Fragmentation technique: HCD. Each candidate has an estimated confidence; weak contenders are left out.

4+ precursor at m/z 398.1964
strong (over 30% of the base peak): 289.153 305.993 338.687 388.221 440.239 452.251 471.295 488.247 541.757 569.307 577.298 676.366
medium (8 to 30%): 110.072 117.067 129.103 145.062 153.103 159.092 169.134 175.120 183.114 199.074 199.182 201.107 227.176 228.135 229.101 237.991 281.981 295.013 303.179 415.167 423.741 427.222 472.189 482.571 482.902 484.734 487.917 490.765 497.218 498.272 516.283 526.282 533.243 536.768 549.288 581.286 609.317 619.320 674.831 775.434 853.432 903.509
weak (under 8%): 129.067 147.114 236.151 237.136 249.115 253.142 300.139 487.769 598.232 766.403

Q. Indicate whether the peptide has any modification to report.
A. Yes, it carries deamidation on N6.

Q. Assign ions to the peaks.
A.
- y1 +R, 175.120
- y2 +Q, 303.179
- y3 +H, 440.239
- y4 +H, 577.298
- y4(2+), 289.153
- y5 +V, 676.366
- y5(2+), 338.687
- y6 +V, 775.434
- y6(2+), 388.221
- y7(2+) +A, 423.741
- y8(2+) +G, 452.251
- y9(2+) +A, 487.769
- y10(2+) +G, 516.283
- y12(2+) +AN(+0.98), 609.317
- y13(2+) +M, 674.831
- y14(3+) +P, 482.571
- b2 +GS, 145.062
- b7-H2O, 598.232
- a2, 117.067
- internal-GA, 129.067
- internal-PM-CO, 201.107
- internal-GAV, 228.135
- internal-PM, 229.101
- internal-VH, 237.136
- internal-PMA, 300.139
- internal-PMAN(+0.98), 415.167
- internal-PMAN(+0.98)G, 472.189
- imm. H, 110.072
- y14(3+) iso1, 482.902

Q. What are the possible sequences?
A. GSPMAN(+0.98)GAGAVVHHQR (confidence 99%)

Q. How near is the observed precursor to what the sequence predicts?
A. The calculated m/z is 398.1955, so the error is +2.3 ppm.